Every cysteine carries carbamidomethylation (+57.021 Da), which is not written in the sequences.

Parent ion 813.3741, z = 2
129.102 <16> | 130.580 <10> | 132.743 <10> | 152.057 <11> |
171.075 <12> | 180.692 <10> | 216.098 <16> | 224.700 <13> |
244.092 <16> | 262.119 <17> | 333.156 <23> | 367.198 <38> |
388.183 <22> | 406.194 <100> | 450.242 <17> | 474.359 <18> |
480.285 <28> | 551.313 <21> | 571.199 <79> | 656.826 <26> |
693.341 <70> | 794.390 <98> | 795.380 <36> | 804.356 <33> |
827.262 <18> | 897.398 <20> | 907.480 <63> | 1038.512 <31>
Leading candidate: QSENEMLTSTVN(+0.98)GSK
Reliability: 0.80
Runners-up: something unlisted - 0.20
Precursor neutral mass: 1624.734 Da
Interpreted peaks:
129.10  y(1)-18
216.10  b(2)
244.09  int(EN)
388.18  y(4)-18
406.19  y(4)
571.20  b(5)-17
693.34  y(7)
794.39  y(8)
907.48  y(9)
1038.51  y(10)

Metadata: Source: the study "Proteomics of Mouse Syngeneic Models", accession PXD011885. The analysed material came from Mus musculus. Ten commonly used mouse syngeneic tumor models were characterised by proteomics, alongside genomics and transcriptomics, to compare them with human tumors for immuno-oncology model selection. Cells grown in vitro and tumors grown in immunocompetent strain-matched mice were split into membrane-enriched and soluble fractions. These runs are membrane fractions, one per model. Conditions of this sample: strain: MC38; tumor type: colorectal cancer; extract: membrane-enriched fraction. The proteins had been digested by trypsin. Acquisition: HCD on Q Exactive.